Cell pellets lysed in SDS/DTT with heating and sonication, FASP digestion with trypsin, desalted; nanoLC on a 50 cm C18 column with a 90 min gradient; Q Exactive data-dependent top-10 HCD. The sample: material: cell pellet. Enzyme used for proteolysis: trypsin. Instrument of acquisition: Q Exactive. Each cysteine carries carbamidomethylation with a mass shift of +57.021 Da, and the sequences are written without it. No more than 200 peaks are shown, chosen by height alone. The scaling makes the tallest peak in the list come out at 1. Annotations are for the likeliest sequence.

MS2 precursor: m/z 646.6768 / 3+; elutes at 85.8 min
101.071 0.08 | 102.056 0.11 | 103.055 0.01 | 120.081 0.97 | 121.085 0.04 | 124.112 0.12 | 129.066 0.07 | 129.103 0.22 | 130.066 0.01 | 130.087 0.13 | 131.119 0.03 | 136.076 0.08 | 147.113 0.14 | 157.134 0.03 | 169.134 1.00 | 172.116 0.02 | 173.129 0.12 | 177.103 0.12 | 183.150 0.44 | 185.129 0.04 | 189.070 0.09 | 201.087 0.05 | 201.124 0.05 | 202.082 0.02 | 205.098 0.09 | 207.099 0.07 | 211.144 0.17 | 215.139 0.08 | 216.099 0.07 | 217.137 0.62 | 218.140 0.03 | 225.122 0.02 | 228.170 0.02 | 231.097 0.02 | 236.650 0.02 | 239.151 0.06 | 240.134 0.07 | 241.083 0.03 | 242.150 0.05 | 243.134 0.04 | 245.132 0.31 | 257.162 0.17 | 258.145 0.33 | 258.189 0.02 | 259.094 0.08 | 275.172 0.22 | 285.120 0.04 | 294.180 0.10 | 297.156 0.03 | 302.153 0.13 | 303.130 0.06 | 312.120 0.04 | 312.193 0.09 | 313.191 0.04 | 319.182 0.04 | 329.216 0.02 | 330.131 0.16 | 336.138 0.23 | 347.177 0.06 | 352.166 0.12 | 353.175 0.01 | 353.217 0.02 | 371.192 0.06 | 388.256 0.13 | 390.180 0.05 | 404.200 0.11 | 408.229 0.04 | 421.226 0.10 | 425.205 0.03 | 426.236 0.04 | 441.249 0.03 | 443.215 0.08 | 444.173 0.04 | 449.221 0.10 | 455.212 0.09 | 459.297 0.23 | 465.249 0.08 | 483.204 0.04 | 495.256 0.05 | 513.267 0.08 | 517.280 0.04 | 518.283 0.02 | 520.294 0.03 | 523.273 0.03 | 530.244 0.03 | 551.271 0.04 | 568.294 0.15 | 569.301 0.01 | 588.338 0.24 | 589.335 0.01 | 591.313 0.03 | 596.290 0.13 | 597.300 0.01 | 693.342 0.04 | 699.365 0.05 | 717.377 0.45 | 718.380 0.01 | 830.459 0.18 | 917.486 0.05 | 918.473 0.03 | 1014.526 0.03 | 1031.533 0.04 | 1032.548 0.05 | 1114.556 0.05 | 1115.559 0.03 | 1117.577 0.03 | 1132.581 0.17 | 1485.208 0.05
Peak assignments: 147.113 y1, 275.172 y2, 388.256 y3, 459.297 y4, 588.338 y5, 717.377 y6, 830.459 y7, 917.486 y8, 1031.533 y9, 1132.581 y10, 245.132 b2, 302.153 b3, 449.221 b4, 596.290 b5, 693.342 b6, 129.103 y1-H2O, 130.087 y1-NH3, 257.162 y2-H2O, 258.145 y2-NH3, 699.365 y6-H2O, 217.137 a2, 421.226 a4, 568.294 a5, 157.134 internal AL-CO, 173.129 internal SL-CO, 177.103 internal GF-CO, 183.150 internal PI-CO, 185.129 internal AL, 189.070 internal MG, 201.087 internal EA, 201.124 internal SL, 202.082 internal NS, 205.098 internal GF, 211.144 internal PI, 215.139 internal IT, 216.099 internal TN, 225.122 internal LE-H2O, 231.097 internal EE-CO, 241.083 internal EE-H2O, 242.150 internal LQ, 243.134 internal LE, 259.094 internal EE, 285.120 internal TNS-H2O, 294.180 internal PIT-H2O, 303.130 internal TNS, 312.120 internal EEA-H2O, 312.193 internal PIT, 330.131 internal EEA, 336.138 internal MGF, 352.166 internal GFF, 426.236 internal PITN, 443.215 internal LEEA, 483.204 internal MGFF, 513.267 internal PITNS, 101.071 immonium Q, 102.056 immonium E, 120.081 immonium F, 121.085 immonium F iso1, 218.140 a2 iso1, 569.301 a5 iso1, 718.380 y6 iso1
Likeliest peptide: LMGFFPITNSLEEALQK
Assignment confidence: 99%
Elemental formula: C89H140N20O26S | Precursor error: +6.0 ppm | Intensity explained: 74% | Protein match: Anti-sigma factor antagonist (HMPREF9195_01937, A0AA87TEG5) | Protein positions: 93-109 | Observed mass: 1937.009 Da | Order not shown by the fragments: L1-M2